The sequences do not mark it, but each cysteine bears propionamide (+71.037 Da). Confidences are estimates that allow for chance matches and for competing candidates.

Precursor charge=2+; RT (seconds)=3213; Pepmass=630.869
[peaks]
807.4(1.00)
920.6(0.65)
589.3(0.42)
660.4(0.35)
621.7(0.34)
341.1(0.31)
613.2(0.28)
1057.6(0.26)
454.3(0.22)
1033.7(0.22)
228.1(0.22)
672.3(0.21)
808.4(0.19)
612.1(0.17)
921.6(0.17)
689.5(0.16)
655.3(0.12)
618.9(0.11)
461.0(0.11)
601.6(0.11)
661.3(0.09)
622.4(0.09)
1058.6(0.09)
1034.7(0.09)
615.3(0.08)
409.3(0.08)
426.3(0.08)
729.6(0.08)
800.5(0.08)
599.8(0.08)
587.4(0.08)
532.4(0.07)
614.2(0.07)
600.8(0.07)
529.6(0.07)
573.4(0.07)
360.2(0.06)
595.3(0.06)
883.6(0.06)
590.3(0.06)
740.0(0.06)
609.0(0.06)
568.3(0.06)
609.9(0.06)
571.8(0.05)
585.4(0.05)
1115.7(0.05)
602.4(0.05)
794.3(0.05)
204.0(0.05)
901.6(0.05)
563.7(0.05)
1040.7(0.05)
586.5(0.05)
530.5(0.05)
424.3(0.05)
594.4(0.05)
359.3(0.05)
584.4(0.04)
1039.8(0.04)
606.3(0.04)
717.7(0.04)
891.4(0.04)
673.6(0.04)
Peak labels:
| m/z | ion |
|---|---|
| 204.0 | y2 |
| 228.1 | b2 |
| 341.1 | b3 |
| 360.2 | y4 |
| 426.3 | a4 |
| 454.3 | b4 |
| 461.0 | y10^2 |
| 532.4 | y6 |
| 573.4 | a5 |
| 584.4 | b5-NH3 |
| 589.3 | y7 |
| 590.3 | y7 M+1 |
| 621.7 | precursor-H2O^2 |
| 655.3 | b6-NH3 |
| 660.4 | y8 |
| 661.3 | y8 M+1 |
| 672.3 | b6 |
| 729.6 | b7 |
| 800.5 | b8 |
| 807.4 | y9 |
| 808.4 | y9 M+1 |
| 883.6 | b9-H2O |
| 901.6 | b9 |
| 920.6 | y10 |
| 921.6 | y10 M+1 |
| 1033.7 | y11 |
| 1034.7 | y11 M+1 |
| 1040.7 | b11-NH3 |
| 1057.6 | b11 |
| 1058.6 | b11 M+1 |
Proposed sequence: LNIIFAGATGVGK, probability 0.99
Mods: none; Elemental formula: C58H97N15O16; Theoretical neutral mass: 1259.7238 Da; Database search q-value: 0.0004; Order not fixed by the main ion series: L1-N2, G10-V11, G12-K13

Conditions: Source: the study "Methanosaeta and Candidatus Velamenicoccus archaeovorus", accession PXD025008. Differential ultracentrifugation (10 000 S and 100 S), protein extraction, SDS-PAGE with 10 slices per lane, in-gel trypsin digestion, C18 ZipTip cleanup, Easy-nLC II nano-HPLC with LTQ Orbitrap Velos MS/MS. The digesting enzyme was trypsin. Fragment spectra were generated by CID and measured on LTQ Orbitrap Velos. Fragment m/z values are accurate only to about 0.5.